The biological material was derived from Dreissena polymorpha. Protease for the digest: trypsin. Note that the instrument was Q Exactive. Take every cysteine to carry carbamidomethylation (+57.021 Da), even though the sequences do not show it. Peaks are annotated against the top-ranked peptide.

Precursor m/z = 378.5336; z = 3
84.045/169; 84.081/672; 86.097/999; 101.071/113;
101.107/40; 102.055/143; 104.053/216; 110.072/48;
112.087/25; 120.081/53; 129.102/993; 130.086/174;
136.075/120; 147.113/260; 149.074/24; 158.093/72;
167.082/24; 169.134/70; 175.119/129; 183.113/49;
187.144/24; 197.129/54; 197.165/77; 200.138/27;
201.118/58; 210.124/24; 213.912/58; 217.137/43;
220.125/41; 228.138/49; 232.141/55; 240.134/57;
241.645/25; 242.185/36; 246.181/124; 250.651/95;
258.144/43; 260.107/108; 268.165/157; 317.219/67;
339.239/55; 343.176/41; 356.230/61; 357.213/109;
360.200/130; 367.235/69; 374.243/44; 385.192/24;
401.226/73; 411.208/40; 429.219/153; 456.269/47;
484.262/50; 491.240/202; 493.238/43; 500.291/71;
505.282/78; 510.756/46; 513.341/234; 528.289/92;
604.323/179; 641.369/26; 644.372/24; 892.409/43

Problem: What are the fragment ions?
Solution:
* 147.113 = y1 +K
* 246.181 = y2 +V
* 374.243 = y3 +Q
* 505.282 = y4 +M
* 892.409 = y7 +EEE
* 510.756 = y8++ +K
* 242.185 = b2 +IK
* 129.102 = y1-H2O
* 130.086 = y1-NH3
* 356.230 = y3-H2O
* 357.213 = y3-NH3
* 84.045 = immonium E-H2O
* 84.081 = immonium K-NH3
* 86.097 = immonium L/I
* 101.071 = immonium Q
* 101.107 = immonium K
* 102.055 = immonium E
* 104.053 = immonium M

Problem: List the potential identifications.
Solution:
  IKEEEMQVK	near certain

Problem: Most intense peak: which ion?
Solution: m/z 86.097: immonium L/I, the immonium ion of leucine or isoleucine.